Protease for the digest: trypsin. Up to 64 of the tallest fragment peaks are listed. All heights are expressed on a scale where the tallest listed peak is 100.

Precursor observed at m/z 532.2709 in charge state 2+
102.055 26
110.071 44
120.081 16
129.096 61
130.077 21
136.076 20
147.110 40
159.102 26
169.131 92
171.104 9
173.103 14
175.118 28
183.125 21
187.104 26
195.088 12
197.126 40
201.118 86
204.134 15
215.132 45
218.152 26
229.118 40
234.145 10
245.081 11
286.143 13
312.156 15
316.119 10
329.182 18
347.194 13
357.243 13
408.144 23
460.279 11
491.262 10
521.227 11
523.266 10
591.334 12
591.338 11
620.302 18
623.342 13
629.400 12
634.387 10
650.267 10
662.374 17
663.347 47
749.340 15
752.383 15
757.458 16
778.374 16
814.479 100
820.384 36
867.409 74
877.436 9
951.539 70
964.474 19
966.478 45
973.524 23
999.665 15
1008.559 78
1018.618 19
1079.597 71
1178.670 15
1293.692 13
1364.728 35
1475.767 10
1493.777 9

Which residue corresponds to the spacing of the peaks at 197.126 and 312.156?
The gap comes to 115.030. The residue that fits is aspartate (D), residue mass 115.027.

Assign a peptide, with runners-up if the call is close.
PVDEYLEAK
Probability correct: 99%

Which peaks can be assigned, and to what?
147.110 → y1
218.152 → y2
347.194 → y3
460.279 → y4
623.342 → y5
752.383 → y6
867.409 → y7
966.478 → y8
197.126 → b2
312.156 → b3
329.182 → y3-H2O
169.131 → a2
523.266 → p-H2O²⁺
521.227 → internal DEYL
102.055 → immonium E
136.076 → immonium Y

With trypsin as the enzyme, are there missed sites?
Zero.

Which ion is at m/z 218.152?
The annotation at m/z 218.152 is y2, which stands for the last 2 residues (AK), charge 1+.

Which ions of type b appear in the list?
b2 and b3.